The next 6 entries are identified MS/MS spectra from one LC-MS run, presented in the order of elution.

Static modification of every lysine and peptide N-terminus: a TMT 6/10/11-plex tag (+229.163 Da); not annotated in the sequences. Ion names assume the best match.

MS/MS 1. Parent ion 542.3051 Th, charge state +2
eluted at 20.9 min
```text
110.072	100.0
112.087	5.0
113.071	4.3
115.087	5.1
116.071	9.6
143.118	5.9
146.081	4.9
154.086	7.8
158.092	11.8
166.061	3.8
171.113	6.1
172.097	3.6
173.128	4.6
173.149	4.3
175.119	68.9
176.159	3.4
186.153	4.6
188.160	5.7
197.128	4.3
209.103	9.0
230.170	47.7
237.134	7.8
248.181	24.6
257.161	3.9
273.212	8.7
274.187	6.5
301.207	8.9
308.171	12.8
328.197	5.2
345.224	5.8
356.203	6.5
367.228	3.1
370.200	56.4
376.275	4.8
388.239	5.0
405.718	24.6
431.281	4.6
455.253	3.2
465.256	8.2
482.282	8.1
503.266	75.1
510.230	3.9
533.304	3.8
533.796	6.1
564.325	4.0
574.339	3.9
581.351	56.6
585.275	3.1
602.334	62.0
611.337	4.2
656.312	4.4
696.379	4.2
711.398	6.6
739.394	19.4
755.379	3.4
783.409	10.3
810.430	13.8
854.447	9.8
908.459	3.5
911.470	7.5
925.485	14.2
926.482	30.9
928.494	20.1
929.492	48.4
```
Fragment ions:
mz,ion
175.119,y1
274.187,y2
345.224,y3
482.282,y4
581.351,y5
696.379,y6
783.409,y7
301.207,b1
388.239,b2
503.266,b3
602.334,b4
739.394,b5
370.200,b5++
810.430,b6
405.718,b6++
455.253,b7++
158.092,y1-NH3
257.161,y2-NH3
328.197,y3-NH3
465.256,y4-NH3
564.325,y5-NH3
273.212,a1
574.339,a4
711.398,a5
533.304,p-H2O++
533.796,p-NH3++
143.118,internal AV-CO
171.113,internal AV
209.103,internal HA
237.134,internal VH
308.171,internal VHA
110.072,imm H
112.087,imm R-NH3
230.170,intact tag
Putative IDs:
- ASDVHAVR - 99%
Chemical formula: C43[13C]4H79N14[15N]O14 | Precursor error: -7.3 ppm | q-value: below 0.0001 | Organism: Equus caballus | Stretches of unproven order: none

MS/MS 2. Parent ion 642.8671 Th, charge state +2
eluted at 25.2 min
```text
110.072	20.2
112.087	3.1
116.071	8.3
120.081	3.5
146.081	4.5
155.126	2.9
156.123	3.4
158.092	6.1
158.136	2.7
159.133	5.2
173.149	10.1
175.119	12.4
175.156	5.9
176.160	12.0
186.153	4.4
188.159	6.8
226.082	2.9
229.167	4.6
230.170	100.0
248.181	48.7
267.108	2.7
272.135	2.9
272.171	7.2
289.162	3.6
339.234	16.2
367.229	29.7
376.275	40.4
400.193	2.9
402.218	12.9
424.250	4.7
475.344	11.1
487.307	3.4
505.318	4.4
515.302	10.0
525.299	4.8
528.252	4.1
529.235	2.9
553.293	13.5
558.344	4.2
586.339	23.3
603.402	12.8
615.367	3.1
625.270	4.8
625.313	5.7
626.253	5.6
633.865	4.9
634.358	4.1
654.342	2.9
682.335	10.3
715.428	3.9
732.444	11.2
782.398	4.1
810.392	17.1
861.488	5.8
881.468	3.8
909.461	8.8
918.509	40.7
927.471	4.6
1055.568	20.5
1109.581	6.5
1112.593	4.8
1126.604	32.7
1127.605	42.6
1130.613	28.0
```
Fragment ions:
mz,ion
376.275,y1
475.344,y2
603.402,y3
732.444,y4
861.488,y5
918.509,y6
367.229,b1
424.250,b2
553.293,b3
682.335,b4
810.392,b5
909.461,b6
339.234,a1
525.299,a3
654.342,a4
782.398,a5
881.468,a6
633.865,p-H2O++
634.358,p-NH3++
110.072,imm H
230.170,intact tag
Putative IDs:
- HGEEQVK - 99%
Chemical formula: C50[13C]8H95N13[15N]2O17 | Precursor error: -3.3 ppm | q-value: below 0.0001 | Organism: Equus caballus | Stretches of unproven order: none

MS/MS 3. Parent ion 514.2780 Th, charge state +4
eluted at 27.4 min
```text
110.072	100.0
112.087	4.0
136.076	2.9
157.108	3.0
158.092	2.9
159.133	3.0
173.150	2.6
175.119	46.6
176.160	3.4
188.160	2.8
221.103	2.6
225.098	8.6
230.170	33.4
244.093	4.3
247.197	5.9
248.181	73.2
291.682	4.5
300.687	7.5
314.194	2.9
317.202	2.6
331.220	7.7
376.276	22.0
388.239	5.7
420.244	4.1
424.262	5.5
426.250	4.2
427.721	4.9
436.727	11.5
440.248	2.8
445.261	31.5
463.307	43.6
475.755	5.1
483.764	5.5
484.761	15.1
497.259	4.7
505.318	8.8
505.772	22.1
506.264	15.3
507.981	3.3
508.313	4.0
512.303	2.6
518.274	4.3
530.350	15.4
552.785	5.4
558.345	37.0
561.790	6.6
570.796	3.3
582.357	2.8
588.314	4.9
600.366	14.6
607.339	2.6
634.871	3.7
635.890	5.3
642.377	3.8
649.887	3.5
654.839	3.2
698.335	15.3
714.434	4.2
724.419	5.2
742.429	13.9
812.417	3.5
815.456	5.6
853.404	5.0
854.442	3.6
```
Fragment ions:
mz,ion
376.276,y1
463.307,y2
600.366,y3
300.687,y3++
815.456,y5
588.314,y9++
317.202,b1
388.239,b2
445.261,b3
558.345,b4
742.429,b6
440.248,b7++
483.764,b8++
570.796,b10++
582.357,y3-H2O
291.682,y3-H2O++
724.419,b6-H2O
518.274,b9-H2O++
561.790,b10-H2O++
654.839,b12-H2O++
530.350,a4
714.434,a6
225.098,internal SH
110.072,imm H
230.170,intact tag
Putative IDs:
- SAGLPSHSSSVSQHSK - 99%
Chemical formula: C81[13C]8H146N24[15N]2O29 | Precursor error: -6.3 ppm | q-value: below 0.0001 | Stretches of unproven order: P5-S6, S12-Q13

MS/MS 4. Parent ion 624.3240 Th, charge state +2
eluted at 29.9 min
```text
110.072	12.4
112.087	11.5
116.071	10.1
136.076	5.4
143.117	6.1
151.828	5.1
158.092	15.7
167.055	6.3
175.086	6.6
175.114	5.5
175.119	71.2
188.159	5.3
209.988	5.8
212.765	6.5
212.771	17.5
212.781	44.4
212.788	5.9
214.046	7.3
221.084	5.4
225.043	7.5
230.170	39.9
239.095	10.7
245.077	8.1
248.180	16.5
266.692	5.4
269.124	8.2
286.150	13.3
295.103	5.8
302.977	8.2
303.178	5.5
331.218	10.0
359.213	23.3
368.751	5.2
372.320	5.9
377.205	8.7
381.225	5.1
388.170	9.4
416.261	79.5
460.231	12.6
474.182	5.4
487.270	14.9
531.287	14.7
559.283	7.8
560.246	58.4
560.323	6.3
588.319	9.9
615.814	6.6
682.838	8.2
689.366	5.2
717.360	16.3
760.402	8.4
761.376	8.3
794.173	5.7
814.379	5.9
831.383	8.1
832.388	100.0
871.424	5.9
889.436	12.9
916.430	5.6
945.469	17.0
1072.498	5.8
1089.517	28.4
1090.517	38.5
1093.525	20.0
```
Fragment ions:
mz,ion
175.119,y1
303.178,y2
416.261,y3
531.287,y4
761.376,y6
889.436,y7
359.213,b1
487.270,b2
588.319,b3
717.360,b4
832.388,b5
945.469,b6
158.092,y1-NH3
286.150,y2-NH3
871.424,y7-H2O
814.379,b5-H2O
331.218,a1
560.323,a3
689.366,a4
615.814,p-NH3++
245.077,internal ED
474.182,internal QTED
112.087,imm R-NH3
230.170,intact tag
Putative IDs:
- EQTEDLQR - 99%
Chemical formula: C48[13C]4H87N14[15N]O20 | Precursor error: -1.8 ppm | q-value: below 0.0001 | Stretches of unproven order: none

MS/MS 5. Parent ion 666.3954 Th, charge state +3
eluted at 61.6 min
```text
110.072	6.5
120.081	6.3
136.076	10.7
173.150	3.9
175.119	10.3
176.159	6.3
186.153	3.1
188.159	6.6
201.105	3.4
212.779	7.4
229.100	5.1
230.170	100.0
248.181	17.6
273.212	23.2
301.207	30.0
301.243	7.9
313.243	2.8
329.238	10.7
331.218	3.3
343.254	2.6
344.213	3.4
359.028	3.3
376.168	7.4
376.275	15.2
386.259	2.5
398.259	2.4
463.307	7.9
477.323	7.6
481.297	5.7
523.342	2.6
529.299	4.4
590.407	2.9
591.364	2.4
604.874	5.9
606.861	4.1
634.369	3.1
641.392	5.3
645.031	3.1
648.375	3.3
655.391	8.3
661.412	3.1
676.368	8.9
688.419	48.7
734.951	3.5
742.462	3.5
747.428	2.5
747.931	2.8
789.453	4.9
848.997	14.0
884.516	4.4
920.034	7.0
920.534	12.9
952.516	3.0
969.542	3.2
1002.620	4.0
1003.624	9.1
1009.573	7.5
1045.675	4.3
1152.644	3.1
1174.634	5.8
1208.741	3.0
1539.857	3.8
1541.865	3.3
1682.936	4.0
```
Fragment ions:
mz,ion
376.275,y1
463.307,y2
591.364,y3
688.419,y4
1045.675,y5
523.342,y5++
1208.741,y6
604.874,y6++
661.412,y7++
734.951,y8++
848.997,y10++
301.207,b1
398.259,b2
529.299,b3
676.368,b4
789.453,b5
952.516,b6
655.391,b7++
273.212,a1
648.375,a4
376.168,internal PMF
1009.573,internal PMFIYK
120.081,imm F
136.076,imm Y
230.170,intact tag
Putative IDs:
- APMFIYKPQSK - 99%
Chemical formula: C86[13C]12H156N17[15N]3O21S | Precursor error: -7.2 ppm | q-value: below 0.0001 | Organism: Equus caballus | Stretches of unproven order: none

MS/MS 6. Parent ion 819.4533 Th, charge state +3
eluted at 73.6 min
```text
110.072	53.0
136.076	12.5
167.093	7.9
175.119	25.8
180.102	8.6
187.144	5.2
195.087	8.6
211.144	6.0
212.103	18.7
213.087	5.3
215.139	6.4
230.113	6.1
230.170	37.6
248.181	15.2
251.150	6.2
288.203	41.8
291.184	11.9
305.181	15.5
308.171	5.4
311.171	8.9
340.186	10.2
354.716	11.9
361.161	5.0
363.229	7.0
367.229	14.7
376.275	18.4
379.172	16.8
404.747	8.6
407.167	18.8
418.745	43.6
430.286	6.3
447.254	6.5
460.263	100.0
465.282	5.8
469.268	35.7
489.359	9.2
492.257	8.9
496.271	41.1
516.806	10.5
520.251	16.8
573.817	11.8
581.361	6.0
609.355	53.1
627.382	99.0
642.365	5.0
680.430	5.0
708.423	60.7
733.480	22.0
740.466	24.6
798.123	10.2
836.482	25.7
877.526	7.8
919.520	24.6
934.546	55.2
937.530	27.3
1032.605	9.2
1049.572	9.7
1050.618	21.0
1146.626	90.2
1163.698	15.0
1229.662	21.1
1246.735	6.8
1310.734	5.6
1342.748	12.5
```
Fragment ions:
mz,ion
175.119,y1
288.203,y2
627.382,y5
740.466,y6
877.526,y7
934.546,y8
1049.572,y9
1146.626,y10
573.817,y10++
367.229,b1
496.271,b2
609.355,b3
305.181,b3++
708.423,b4
354.716,b4++
836.482,b5
418.745,b5++
937.530,b6
469.268,b6++
1050.618,b7
1163.698,b8
1310.734,b9
1229.662,y11-CH4SO
1342.748,y12-CH4SO
919.520,b6-H2O
460.263,b6-H2O++
1032.605,b7-H2O
516.806,b7-H2O++
1246.735,b9-CH4SO
581.361,a3
680.430,a4
798.123,p-CH4SO+++
167.093,internal GH-CO
187.144,internal TL-CO
195.087,internal GH
211.144,internal IP
212.103,internal QT-H2O
213.087,internal PD
215.139,internal TL
230.113,internal QT
251.150,internal HI
308.171,internal GHI
340.186,internal PLE
407.167,internal PDGH
520.251,internal PDGHI
110.072,imm H
230.170,intact tag
Putative IDs:
- HEIVQTLLM[Oxidation]PDGHIPLEIR - 99%
Chemical formula: C107[13C]4H183N28[15N]O31S | Precursor error: -3.2 ppm | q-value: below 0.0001 | Organism: Equus caballus | Stretches of unproven order: P15-E17

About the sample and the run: Taxonomy: Equus caballus. The study asks which molecular changes drive myofibrillar myopathy (MFM) in Warmblood horses. Gluteus medius biopsies from 5 MFM and 4 control Warmblood horses were profiled by TMT10 quantitative proteomics alongside a separate mRNA-seq dataset. Recorded for this sample: strain: Warmblood; material: gluteus medius muscle; mixed groups: myofibrillar myopathy and control horses in one TMT10 set; extract: RIPA buffer protein extract, tryptic peptides. The protease used was trypsin. Analysis was carried out on Q Exactive HF.